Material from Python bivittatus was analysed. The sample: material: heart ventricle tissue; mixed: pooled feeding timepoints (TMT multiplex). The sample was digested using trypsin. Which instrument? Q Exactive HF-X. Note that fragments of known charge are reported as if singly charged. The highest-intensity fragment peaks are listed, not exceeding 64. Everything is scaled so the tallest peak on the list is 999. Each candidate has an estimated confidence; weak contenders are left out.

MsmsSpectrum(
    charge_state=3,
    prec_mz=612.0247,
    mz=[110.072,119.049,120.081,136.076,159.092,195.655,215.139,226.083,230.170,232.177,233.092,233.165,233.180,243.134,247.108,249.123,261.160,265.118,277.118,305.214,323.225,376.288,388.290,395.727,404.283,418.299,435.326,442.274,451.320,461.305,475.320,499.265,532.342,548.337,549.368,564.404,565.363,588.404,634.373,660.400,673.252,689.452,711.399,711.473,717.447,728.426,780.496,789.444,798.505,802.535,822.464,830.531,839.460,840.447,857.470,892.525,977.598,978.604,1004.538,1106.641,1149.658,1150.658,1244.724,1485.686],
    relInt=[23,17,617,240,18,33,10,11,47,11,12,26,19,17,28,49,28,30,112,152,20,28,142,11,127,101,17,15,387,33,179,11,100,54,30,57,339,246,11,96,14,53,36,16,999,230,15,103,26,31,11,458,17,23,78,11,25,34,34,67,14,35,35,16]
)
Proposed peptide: (+304.21)-VALEIFEYNK(+304.21), probability 0.99
Monoisotopic mass: 1833.0533 Da
Intensity explained: 79%
Cleavages seen: 9 of 9
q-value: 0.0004
Precursor neutral mass: 1833.052 Da
Order not shown by the fragments: none
Fragment annotation: 120.081 F immonium, 136.076 Y immonium, 215.139 int LE-CO, 233.165 int IF-CO, 243.134 int LE, 249.123 int FE-CO, 261.160 int IF, 277.118 int FE, 305.214 cleaved tag, 376.288 a1+, 404.283 b1+, 451.320 y1+, 475.320 b2+, 548.337 y2-NH3+, 565.363 y2+, 588.404 b3+, 689.452 a4+, 711.399 y3-NH3+, 717.447 b4+, 728.426 y3+, 802.535 a5+, 830.531 b5+, 839.460 y4-H2O+, 840.447 y4-NH3+, 857.470 y4+, 977.598 b6+, 1004.538 y5+, 1106.641 b7+